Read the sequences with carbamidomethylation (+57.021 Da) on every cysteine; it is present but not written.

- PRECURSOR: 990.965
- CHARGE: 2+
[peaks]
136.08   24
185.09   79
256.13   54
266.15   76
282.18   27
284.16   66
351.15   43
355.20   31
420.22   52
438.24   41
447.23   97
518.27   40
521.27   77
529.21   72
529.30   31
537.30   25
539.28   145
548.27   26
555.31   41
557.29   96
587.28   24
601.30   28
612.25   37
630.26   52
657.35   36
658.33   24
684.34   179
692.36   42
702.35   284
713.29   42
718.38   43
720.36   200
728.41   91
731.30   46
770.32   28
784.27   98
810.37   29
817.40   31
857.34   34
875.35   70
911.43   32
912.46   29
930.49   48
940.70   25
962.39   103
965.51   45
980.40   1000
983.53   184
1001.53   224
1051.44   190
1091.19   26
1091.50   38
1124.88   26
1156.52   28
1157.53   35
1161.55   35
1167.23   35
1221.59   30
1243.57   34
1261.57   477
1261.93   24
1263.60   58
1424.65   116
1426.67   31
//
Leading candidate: TTAPSVYPLAPVCGDTTGSS
Certainty: 90%
Modified residues: only the fixed ones
Elemental formula: C84H133N21O32S
Backbone bonds with an ion: 7 of 19
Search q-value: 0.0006
Precursor neutral mass: 1979.915 Da
Fragment ions: 351.15: y4, 784.27: y8, 980.40: y10, 1051.44: y11, 1261.57: y13, 1424.65: y14, 557.29: b6, 720.36: b7, 817.40: b8, 930.49: b9, 1001.53: b10, 962.39: y10-H2O, 1243.57: y13-H2O, 185.09: b2-H2O, 256.13: b3-H2O, 539.28: b6-H2O, 702.35: b7-H2O, 983.53: b10-H2O, 529.30: a6, 692.36: a7, 266.15: int. PSV-H2O, 282.18: int. PLA, 284.16: int. PSV, 355.20: int. APSV, 447.23: int. PSVY, 529.21: int. PVCGD, 630.26: int. PVCGDT, 136.08: Y immonium

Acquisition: The material is from Homo sapiens. Sample details: strain: HEK293T; material: cell lysate immunoprecipitate; genotype: overexpression of tagged ZMYND8, ubiquitin and SPOP. The sample was digested using trypsin. The mass spectrometer used for acquisition was LTQ Orbitrap Elite. Processing: isotope clusters collapsed and converted to charge 1; other peaks left as measured.